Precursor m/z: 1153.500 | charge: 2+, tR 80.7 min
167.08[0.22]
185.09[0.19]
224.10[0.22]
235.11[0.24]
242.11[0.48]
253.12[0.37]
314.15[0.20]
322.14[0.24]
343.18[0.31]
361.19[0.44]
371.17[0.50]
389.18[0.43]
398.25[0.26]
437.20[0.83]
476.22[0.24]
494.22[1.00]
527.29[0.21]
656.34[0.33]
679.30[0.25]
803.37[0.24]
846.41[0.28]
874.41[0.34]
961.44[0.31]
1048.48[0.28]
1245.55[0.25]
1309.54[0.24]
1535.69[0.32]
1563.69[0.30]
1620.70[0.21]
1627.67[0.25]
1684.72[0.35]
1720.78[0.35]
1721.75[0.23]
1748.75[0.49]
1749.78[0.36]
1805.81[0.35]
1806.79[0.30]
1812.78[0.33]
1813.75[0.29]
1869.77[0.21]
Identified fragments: 253.12 [y2 +FS]; 437.20 [y4 +PS]; 494.22 [y5 +G]; 679.30 [y7 +GQ]; 398.25 [b3 +RLQ]; 527.29 [b4 +E]; 656.34 [b5 +E]; 803.37 [b6 +M[Oxidation]]; 874.41 [b7 +A]; 961.44 [b8 +S]; 1048.48 [b9 +S]; 1309.54 [b12 +GGM[Oxidation]]; 1627.67 [b16]; 1684.72 [b17 +G]; 1869.77 [b19 +QG]; 235.11 [y2-18]; 322.14 [y3-18]; 476.22 [y5-18]; 1245.55 [b12-64]; 1563.69 [b16-64]; 1620.70 [b17-64]; 846.41 [a7]; 167.08 [internal-PS-18]; 185.09 [internal-PS]; 224.10 [internal-GPS-18]; 242.11 [internal-GPS]; 389.18 [internal-GPSF]
Candidate peptides:
1) RLQEEM[Oxidation]ASSGGM[Oxidation]GGGFGQGPSFS [confident, 99%]
PTMs: oxidation on M6 and oxidation on M12
Theoretical neutral mass: 2304.9739 Da
Backbone bonds with an ion: 13 of 22
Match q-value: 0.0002
Source protein: Mitochondrial import inner membrane translocase subunit tim-13 (tin-13, O45319)
Location: 86-108
Organism: Caenorhabditis elegans
Neutral mass: 2304.985 Da

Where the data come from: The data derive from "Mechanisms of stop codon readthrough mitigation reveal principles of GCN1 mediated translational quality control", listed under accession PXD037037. Species listed for the study: Caenorhabditis elegans and Homo sapiens. Digestion was done with trypsin. Instrument: Q Exactive HF, HCD.